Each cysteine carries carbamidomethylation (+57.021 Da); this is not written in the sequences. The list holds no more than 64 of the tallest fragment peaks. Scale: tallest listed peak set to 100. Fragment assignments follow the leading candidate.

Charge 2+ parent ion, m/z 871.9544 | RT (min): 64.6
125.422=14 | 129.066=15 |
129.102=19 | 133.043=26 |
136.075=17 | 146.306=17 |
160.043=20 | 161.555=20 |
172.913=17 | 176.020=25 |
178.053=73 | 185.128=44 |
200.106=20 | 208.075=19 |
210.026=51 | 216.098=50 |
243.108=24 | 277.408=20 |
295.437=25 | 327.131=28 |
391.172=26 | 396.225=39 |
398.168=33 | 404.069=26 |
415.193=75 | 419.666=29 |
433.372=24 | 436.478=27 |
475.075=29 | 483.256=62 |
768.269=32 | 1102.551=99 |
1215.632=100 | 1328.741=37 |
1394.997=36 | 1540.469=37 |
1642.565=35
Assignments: 185.13: y1 +R[Label:13C(6)15N(4)], 396.23: y3 +PN, 483.26: y4 +S, 1102.55: y9, 1215.63: y10 +L, 216.10: b2 +TN, 415.19: b4 +QA, 327.13: b3-NH3, 398.17: b4-NH3, 243.11: internal NQ, 136.08: immonium Y
Top candidate: TNQAILSQLYQSPNR[Label:13C(6)15N(4)] - confident, 99%
Modified residues: a heavy SILAC label on R15 | Molecular formula: C68[13C]6H121N19[15N]4O25 | Theoretical neutral mass: 1741.8987 Da | Intensity explained: 44% | Bond coverage: 7 of 14 | Species: Homo sapiens | Observed mass: 1741.894 Da | Stretches of unproven order: T1-N2, Q3-A4, S7-Q11, P13-N14

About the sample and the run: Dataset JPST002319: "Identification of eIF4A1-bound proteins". The sample originates from Homo sapiens. Recorded for this sample: strain: HEK293; material: cells; extract: streptavidin pulldown; silac mix: light naive cells vs heavy SBP-tagged eIF4A1-expressing cells. Digestion protease: trypsin. Instrument = Q Exactive.